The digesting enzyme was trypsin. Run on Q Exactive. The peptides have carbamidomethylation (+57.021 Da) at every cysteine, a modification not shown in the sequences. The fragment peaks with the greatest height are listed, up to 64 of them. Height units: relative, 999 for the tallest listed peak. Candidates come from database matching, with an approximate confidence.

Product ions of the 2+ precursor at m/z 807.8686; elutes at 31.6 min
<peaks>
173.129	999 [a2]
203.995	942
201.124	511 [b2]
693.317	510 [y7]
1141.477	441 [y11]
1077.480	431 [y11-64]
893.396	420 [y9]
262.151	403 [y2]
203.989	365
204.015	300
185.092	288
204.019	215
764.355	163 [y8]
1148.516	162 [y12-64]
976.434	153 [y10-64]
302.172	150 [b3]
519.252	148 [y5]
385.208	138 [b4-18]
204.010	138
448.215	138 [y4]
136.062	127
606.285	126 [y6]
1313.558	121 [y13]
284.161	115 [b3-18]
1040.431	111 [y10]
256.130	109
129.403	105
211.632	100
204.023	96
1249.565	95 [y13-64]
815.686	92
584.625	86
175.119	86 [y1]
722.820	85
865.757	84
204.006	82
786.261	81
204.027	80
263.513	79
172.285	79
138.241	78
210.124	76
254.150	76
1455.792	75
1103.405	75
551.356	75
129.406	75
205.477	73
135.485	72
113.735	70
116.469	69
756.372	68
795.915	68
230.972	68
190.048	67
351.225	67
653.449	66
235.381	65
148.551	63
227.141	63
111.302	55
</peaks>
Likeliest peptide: TVTTATM(+15.99)EASSAGESR [0.99]
Modifications: oxidation on M7
Monoisotopic mass: 1613.7203 Da
Mass error: +1.5 ppm
Explained intensity: 52%
Bond coverage: 12 of 15
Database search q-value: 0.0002
Neutral mass: 1613.723 Da
Order not shown by the fragments: T1-V2, T4-A5, G13-E14